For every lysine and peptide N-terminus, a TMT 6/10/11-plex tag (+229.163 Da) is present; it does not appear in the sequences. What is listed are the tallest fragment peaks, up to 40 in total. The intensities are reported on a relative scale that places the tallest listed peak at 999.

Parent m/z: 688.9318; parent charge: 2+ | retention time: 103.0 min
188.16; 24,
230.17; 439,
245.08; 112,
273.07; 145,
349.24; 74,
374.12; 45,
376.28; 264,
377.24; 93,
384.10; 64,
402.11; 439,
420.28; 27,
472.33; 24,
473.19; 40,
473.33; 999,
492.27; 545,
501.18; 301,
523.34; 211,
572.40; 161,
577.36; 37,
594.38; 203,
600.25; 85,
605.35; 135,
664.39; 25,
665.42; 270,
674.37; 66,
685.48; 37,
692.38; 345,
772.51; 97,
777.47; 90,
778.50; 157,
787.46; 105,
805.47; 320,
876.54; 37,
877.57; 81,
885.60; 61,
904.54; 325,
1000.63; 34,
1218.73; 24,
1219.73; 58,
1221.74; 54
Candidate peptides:
- FDISIVPK (confidence 99%)
PTMs: only the fixed ones; Cleavages seen: 7 of 7; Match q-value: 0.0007
Peak identities: 230.17 is cleaved tag | 349.24 is a1 | 376.28 is y1 | 377.24 is b1 | 473.33 is y2 | 492.27 is b2 | 572.40 is y3 | 577.36 is a3 | 605.35 is b3 | 664.39 is a4 | 674.37 is b4-H2O | 685.48 is y4 | 692.38 is b4 | 772.51 is y5 | 777.47 is a5 | 787.46 is b5-H2O | 805.47 is b5 | 876.54 is a6 | 885.60 is y6 | 904.54 is b6 | 1000.63 is y7

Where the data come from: The material is from Drosophila melanogaster. Sample details: run type: fraction series; strain: w1118; material: thorax (skeletal muscle), male; mixed conditions: age 1 week and 8 weeks; fraction: 7. Digested with trypsin. Instrument used: Orbitrap Fusion. Fragmentation used: HCD.